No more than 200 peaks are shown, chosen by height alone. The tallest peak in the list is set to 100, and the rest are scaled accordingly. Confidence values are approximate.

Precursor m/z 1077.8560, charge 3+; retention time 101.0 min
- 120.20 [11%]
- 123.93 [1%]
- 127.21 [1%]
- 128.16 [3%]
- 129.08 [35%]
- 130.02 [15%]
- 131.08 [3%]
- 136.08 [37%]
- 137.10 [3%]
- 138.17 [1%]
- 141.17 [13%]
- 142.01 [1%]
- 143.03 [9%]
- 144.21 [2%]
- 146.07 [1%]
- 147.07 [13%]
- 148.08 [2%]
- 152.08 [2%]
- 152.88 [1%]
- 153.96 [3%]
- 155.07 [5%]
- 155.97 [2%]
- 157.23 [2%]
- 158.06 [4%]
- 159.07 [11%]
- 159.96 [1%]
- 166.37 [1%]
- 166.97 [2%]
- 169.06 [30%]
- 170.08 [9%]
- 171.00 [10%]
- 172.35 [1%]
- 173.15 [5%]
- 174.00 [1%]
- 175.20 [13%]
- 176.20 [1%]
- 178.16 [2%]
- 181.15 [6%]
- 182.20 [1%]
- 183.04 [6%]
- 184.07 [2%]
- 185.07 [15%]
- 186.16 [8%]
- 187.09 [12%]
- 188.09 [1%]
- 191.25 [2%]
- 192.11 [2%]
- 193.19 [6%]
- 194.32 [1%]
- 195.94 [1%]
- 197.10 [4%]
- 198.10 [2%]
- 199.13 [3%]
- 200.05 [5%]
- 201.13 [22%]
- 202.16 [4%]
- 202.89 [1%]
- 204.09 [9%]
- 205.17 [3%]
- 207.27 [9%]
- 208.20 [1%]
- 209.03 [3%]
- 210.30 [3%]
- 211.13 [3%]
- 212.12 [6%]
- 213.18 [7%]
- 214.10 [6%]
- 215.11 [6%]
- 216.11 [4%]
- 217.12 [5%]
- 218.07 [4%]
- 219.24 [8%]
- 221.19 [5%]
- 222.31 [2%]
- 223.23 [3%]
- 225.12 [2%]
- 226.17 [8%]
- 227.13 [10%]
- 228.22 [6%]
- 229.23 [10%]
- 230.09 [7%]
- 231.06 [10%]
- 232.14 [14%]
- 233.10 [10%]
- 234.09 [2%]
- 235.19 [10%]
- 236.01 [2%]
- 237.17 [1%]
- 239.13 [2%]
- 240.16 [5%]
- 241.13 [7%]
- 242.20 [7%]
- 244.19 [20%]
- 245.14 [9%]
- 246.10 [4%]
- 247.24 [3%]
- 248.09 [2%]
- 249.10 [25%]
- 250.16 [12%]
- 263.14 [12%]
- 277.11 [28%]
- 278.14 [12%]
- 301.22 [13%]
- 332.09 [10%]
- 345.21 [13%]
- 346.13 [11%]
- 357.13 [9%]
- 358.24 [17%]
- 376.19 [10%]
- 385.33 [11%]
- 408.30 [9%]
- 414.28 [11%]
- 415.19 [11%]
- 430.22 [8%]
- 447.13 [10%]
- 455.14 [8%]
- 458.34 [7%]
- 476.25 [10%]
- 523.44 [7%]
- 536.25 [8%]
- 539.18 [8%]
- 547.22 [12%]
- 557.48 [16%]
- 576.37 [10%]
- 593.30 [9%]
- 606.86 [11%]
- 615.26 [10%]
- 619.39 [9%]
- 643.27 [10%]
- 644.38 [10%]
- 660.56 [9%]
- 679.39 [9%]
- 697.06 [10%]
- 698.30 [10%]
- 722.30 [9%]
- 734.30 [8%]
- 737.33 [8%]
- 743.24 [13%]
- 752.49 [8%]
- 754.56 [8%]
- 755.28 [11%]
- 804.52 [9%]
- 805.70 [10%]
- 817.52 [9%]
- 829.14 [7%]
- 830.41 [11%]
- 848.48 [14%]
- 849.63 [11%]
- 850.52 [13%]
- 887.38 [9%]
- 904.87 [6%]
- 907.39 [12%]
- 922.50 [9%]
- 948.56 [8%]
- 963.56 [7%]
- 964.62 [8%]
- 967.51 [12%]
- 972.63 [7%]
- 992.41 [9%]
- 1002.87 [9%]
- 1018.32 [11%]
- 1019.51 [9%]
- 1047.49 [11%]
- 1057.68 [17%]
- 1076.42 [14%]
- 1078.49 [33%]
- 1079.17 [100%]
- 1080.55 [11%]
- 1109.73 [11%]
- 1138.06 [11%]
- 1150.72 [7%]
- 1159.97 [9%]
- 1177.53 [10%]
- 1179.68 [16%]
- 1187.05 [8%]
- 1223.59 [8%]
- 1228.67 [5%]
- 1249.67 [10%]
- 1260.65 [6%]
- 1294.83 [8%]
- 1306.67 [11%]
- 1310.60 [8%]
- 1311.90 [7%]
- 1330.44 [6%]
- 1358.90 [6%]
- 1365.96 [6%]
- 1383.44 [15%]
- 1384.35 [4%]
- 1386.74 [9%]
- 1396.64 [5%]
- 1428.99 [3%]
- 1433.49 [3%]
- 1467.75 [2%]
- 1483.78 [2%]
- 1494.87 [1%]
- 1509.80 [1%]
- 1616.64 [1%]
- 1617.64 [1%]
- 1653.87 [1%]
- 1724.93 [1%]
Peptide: EFVAEGVQWAHIDVAAPAYNTGGPWGYTPK (fairly high)
Formula: C151H211N37O43 | Calculated monoisotopic mass: 3230.5461 Da | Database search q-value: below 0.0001 | From protein: Probable cytosol aminopeptidase (pepA, A0R069) | Organism: Mycolicibacterium smegmatis | Neutral mass: 3230.546 Da | Order taken from the database: E1-F2, E5-Q8, W9-Y19, N20-G23, P24-Y27
Explained peaks: immonium F (120.20), y1-H2O+ (129.08), immonium Y (136.08), y1+ (147.07), immonium W (159.07), y3++ (173.15), y2-H2O+ (226.17), y2-NH3+ (227.13), y2+ (244.19), a2+ (249.10), b2+ (277.11), y3+ (345.21), b3+ (376.19), b4+ (447.13), b6-H2O+ (615.26), y7-H2O+ (830.41), y7+ (848.48), y11+ (1177.53), y22++ (1187.05), y27++ (1428.99), b28++ (1494.87)

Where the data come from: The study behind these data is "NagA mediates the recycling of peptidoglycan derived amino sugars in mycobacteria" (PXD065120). Sample organism: Mycolicibacterium smegmatis. Recorded for this sample: material: whole cells; medium: Middlebrook 7H9; time: mid-exponential phase (OD600 0.8); genotype: wild type. Proteins were proteolysed with trypsin. Data acquired on Orbitrap Fusion. The fragment scans are low resolution (about ±0.5 m/z).